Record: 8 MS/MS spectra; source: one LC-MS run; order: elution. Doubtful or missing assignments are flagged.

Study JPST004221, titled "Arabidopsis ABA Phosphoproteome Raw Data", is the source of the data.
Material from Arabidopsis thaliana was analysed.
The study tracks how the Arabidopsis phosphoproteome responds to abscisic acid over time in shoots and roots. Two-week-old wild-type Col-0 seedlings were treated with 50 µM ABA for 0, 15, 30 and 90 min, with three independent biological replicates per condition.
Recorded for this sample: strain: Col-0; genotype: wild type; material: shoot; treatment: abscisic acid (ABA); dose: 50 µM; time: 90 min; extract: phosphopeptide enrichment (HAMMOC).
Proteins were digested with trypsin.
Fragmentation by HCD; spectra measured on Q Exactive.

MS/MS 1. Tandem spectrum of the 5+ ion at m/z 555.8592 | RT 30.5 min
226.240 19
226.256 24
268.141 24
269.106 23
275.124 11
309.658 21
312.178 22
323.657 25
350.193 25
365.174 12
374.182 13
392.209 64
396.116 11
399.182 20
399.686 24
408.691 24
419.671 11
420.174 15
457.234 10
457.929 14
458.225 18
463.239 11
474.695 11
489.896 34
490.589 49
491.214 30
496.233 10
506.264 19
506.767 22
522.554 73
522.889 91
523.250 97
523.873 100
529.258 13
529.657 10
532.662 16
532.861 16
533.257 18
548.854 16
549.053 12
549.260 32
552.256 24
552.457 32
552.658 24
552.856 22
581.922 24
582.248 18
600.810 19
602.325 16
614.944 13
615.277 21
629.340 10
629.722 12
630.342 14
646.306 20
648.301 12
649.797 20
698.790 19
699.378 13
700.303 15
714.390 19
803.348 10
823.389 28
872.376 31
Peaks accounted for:
552.457,parent-NH3^5
872.376,y16++
823.389,y16-H3PO4++
323.657,b6++
350.193,y8-H3PO4++
408.691,b8-H2O++
552.256,parent-H2O^5
552.658,parent-NH3^5 isotope
581.922,y16+++
552.856,parent-NH3^5 2nd isotope
615.277,y17+++ isotope
646.306,b6
399.182,y8++
458.225,b9-H2O++
602.325,y7-H3PO4
700.303,y7
614.944,y17+++
374.182,b7++
699.378,y8-H3PO4
365.174,b7-H2O++
275.124,b2
803.348,internal PYHNYQ
Putative peptide: HHVSGQTSVVPYHNYQSGPGSGS[Phospho]GKK
Conf.: low
Not ruled out: HHVSGQTSVVPYHNYQSGPGS[Phospho]GSGKK, very low
The doubt is over which residue is modified.
Protein match: FHA domain-containing protein FHA2 (FHA2, Q9SFV2)

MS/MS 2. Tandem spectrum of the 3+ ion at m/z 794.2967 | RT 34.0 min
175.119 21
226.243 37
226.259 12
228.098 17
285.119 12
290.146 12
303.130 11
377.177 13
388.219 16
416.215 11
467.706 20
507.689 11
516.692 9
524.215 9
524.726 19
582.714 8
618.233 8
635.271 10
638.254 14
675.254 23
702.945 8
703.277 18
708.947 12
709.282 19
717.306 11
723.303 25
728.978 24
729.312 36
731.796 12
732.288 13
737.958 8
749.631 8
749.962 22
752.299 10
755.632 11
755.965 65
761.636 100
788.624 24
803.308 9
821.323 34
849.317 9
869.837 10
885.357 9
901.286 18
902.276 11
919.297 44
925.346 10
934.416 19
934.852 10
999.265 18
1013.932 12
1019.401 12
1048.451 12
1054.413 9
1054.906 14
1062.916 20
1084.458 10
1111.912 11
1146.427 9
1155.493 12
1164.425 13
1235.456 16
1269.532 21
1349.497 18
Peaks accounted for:
761.636,parent-H3PO4+++
919.297,y7
821.323,y7-H3PO4
788.624,parent-NH3+++
675.254,b13++
175.119,y1
467.706,y8-H3PO4++
1062.916,y19-H3PO4++
524.726,y9-H3PO4++
1349.497,b13
901.286,y7-H2O
228.098,b3-H2O
1235.456,b12
388.219,a5
638.254,y5
1054.906,b20-H3PO4++
1164.425,b11
377.177,y3
1048.451,y9-H3PO4
731.796,b14++
1019.401,y18-H3PO4++
290.146,y2
285.119,b4-H2O
416.215,b5
1111.912,y19++
902.276,y7-NH3
507.689,y8-H2O++
303.130,b4
752.299,y6
524.215,y4
516.692,y8++
1146.427,y9
582.714,b11++
618.233,b12++
Putative peptide: ASSGIEAHS[Phospho]DEANIS[Phospho]NNM[Oxidation]SDR
Conf.: high
Not ruled out: none found
Molecular formula: C85H139N29O45P2S; Precursor error: +0.3 ppm

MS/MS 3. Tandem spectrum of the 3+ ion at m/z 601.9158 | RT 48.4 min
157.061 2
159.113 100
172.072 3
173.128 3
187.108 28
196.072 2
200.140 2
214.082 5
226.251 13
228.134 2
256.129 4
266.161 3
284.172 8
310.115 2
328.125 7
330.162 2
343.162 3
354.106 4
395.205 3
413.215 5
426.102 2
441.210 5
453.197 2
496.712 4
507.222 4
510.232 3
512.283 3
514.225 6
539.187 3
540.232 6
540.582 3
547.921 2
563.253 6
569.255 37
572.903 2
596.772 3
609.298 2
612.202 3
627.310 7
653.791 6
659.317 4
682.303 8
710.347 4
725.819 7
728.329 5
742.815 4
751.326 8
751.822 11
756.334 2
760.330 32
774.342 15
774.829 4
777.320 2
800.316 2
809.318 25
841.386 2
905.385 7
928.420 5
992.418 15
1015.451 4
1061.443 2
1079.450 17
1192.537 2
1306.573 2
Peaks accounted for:
159.113,a2
569.255,parent-H3PO4+++
760.330,y14-H3PO4++
187.108,b2
809.318,y14++
1079.450,y9
992.418,y8
774.342,y6
682.303,y12++
284.172,y2
905.385,y7
725.819,y13++
627.310,b7-H3PO4
540.232,y9++
514.225,b6-H3PO4
653.791,y11++
413.215,y3
928.420,y8-CH4SO
659.317,y5
256.129,b3-H3PO4
710.347,y6-CH4SO
1015.451,y9-CH4SO
496.712,y8++
354.106,b3
596.772,y10++
343.162,b4-H3PO4
612.202,b6
395.205,y3-H2O
266.161,y2-H2O
172.072,internal GN
512.283,y4
200.140,internal NL-CO
453.197,y7++
777.320,y14-CH4SO++
426.102,internal S[Phospho]SGN
228.134,internal NL
841.386,y7-CH4SO
800.316,y14-H2O++
756.334,y6-H2O
1306.573,y11
572.903,y15+++
1061.443,y9-H2O
330.162,y5++
1192.537,y10
Putative peptide: SVS[Phospho]SGNLSSMDM[Oxidation]VEHK
Conf.: high
Not ruled out: none found
Molecular formula: C68H115N20O31PS2; Precursor error: +2.2 ppm

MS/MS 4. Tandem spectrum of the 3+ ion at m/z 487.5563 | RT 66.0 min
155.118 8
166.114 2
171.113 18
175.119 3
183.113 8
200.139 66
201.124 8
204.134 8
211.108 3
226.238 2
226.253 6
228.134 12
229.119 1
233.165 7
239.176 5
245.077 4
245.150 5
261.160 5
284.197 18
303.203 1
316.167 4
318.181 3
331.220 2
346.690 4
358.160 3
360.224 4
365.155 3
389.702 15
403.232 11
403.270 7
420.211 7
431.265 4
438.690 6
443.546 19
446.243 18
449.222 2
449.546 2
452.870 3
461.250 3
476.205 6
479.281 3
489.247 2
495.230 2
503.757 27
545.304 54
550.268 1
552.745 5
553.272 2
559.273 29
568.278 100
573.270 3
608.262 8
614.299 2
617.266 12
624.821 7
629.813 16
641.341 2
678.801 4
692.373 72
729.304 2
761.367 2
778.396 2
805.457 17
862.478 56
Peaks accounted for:
568.278,y10-H3PO4++
200.139,a2
503.757,y9-H3PO4++
446.243,y8-H3PO4++
389.702,y7-H3PO4++
617.266,y10++
228.134,b2
608.262,y10-H2O++
201.124,internal DI-CO
233.165,internal IF-CO
624.821,y11-H3PO4++
438.690,y7++
552.745,y9++
261.160,internal IF
316.167,y6-H3PO4++
245.077,internal ED
175.119,y1
211.108,b2-NH3
358.160,internal IED
365.155,y6++
729.304,y6
495.230,y8++
778.396,y7-H3PO4
331.220,y2
166.114,y2++
229.119,internal DI
Putative peptide: NIEDIFS[Phospho]SGSRR
Conf.: low
Not ruled out: NIEDIFSS[Phospho]GSRR, very low; NIEDIFSSGS[Phospho]RR, very low
The doubt is over which residue is modified.

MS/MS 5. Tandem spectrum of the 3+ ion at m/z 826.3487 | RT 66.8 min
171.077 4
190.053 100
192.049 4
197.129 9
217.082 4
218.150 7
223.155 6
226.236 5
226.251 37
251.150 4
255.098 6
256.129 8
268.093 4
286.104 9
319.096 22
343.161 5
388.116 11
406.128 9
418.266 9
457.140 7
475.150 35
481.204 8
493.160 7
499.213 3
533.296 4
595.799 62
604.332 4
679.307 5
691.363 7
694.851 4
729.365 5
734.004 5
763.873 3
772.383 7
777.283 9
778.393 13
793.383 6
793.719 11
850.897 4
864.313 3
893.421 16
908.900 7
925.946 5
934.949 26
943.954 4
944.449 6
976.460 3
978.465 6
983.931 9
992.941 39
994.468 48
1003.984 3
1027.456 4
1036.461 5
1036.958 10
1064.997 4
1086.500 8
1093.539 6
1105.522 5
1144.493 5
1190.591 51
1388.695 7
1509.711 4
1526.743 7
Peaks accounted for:
190.053,b1
595.799,y12++
1190.591,y12
994.468,y10
992.941,y20++
475.150,b4-H2O
319.096,b2
893.421,y9
778.393,y8
388.116,b3-H2O
1036.958,y21++ isotope
197.129,internal PV
406.128,b3
983.931,y20-H2O++
418.266,y4
256.129,internal SPA
218.150,y2
1388.695,y14
493.160,b4
908.900,y18++
691.363,y7
255.098,b2-CH4SO
1093.539,y11
944.449,y20-H3PO4++ isotope
1036.461,y21++
343.161,internal SSPA
729.365,y15-H3PO4++
1144.493,y23++
943.954,y20-H3PO4++
694.851,y14++
533.296,y5
217.082,internal ES
604.332,y6
1027.456,y21-H2O++
976.460,y10-H2O
Putative peptide: [Acetyl]-M[Oxidation]ESSPASSSS[Phospho]PTPVTDSSADSLAK
Conf.: fairly high
Not ruled out: [Acetyl]-M[Oxidation]ESSPASS[Phospho]SSPTPVTDSSADSLAK, very low; [Acetyl]-M[Oxidation]ESSPASSS[Phospho]SPTPVTDSSADSLAK, very low
The doubt is over which residue is modified.
Molecular formula: C96H158N25O47PS; Precursor error: +1.7 ppm

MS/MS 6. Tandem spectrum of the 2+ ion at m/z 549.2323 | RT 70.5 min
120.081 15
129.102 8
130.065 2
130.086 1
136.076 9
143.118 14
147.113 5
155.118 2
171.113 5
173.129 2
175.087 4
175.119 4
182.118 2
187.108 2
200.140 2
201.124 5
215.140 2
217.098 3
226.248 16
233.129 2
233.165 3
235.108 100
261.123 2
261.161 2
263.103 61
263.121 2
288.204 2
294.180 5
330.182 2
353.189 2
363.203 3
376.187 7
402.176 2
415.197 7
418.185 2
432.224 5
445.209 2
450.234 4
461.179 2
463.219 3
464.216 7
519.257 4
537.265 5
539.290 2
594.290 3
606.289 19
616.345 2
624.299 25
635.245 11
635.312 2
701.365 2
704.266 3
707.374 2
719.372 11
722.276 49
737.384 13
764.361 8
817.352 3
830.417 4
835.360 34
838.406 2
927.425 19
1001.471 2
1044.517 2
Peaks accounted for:
235.108,a2
263.103,b2
722.276,y6
835.360,y7
624.299,y6-H3PO4
120.081,imm. F
737.384,y7-H3PO4
635.245,y5
129.102,y1-H2O
376.187,b3
294.180,y2
537.265,y5-H3PO4
201.124,internal LS
147.113,y1
450.234,y4-H3PO4
463.219,b4
817.352,y7-H2O
363.203,y3-H3PO4
704.266,y6-H2O
233.165,internal FL-CO
173.129,internal LS-CO
445.209,b4-H2O
461.179,y3
418.185,y7++
261.161,internal FL
130.086,y1-NH3
Putative peptide: DFLSSSS[Phospho]FK
Conf.: fairly high
Not ruled out: none found
Molecular formula: C46H69N10O19P; Precursor error: +2.0 ppm

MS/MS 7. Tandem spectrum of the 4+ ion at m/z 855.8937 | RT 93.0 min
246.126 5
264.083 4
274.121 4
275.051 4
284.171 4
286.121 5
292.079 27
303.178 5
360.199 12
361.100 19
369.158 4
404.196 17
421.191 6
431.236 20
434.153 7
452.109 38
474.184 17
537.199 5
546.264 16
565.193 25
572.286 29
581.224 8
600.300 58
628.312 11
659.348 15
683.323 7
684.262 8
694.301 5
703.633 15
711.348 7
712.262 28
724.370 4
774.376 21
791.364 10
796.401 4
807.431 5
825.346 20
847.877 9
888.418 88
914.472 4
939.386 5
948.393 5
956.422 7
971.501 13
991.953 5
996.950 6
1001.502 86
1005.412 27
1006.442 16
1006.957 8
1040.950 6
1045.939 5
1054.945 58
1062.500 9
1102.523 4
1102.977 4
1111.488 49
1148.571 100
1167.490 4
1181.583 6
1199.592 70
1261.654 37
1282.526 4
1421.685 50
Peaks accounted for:
1199.592,y11
600.300,y11++
1054.945,b20++
1111.488,b21++
572.286,y5
1005.412,b19++
404.196,y3
703.633,b20+++
971.501,y9
628.312,internal PMGTLQ
1062.500,b21-H3PO4++
683.323,y6-NH3
956.422,b19-H3PO4++
1181.583,y11-H2O
948.393,b18++
939.386,b18-H2O++
1045.939,b20-H2O++
286.121,internal PMG
796.401,y7-NH3
914.472,y8
1102.977,b21-NH3++
724.370,b8
Putative peptide: RAPGGSPTYS[Phospho]TGSSAHWDNVIPMGTLQPAPC[Carbamidomethyl]K
Conf.: very low
Not ruled out: RAPGGSPTY[Phospho]STGSSAHWDNVIPMGTLQPAPC[Carbamidomethyl]K, very low; RAPGGSPTYSTGS[Phospho]SAHWDNVIPMGTLQPAPC[Carbamidomethyl]K, very low; RAPGGSPTYSTGSS[Phospho]AHWDNVIPMGTLQPAPC[Carbamidomethyl]K, very low
The doubt is over which residue is modified.
Probably co-isolated: MC[Carbamidomethyl]C[Carbamidomethyl]LFINDLDAGAGR (2+), giving b2 292.079, y3 303.178, y4 360.199, y5 431.236, b3 452.109, y6 546.264, b4 565.193, y7 659.348, b5 712.262, y8 774.376, b6 825.346, y9 888.418, y10 1001.502, y11 1148.571, y12 1261.654, b10 1282.526, y13 1421.685

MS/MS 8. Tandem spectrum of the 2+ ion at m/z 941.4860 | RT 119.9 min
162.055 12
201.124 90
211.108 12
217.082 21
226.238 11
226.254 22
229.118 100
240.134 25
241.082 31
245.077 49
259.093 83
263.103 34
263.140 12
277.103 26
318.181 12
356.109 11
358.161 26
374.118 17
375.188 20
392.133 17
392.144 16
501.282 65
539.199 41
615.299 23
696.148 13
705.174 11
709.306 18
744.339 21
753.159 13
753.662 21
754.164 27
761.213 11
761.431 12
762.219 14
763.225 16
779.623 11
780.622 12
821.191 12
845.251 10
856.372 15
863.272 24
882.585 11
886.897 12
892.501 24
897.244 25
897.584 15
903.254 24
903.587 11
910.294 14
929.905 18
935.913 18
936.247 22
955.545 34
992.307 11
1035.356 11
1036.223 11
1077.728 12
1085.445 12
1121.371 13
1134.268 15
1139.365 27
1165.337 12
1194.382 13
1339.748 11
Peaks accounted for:
501.282,y4
955.545,y8
892.501,parent-H3PO4++
709.306,b6-H2O
263.140,b2
761.431,y14-H3PO4++
1339.748,y12
Putative peptide: VYLS[Phospho]PSSLPLMIPAWK
Conf.: fairly high
Not ruled out: none found
Molecular formula: C87H137N18O24PS; Precursor error: +3.3 ppm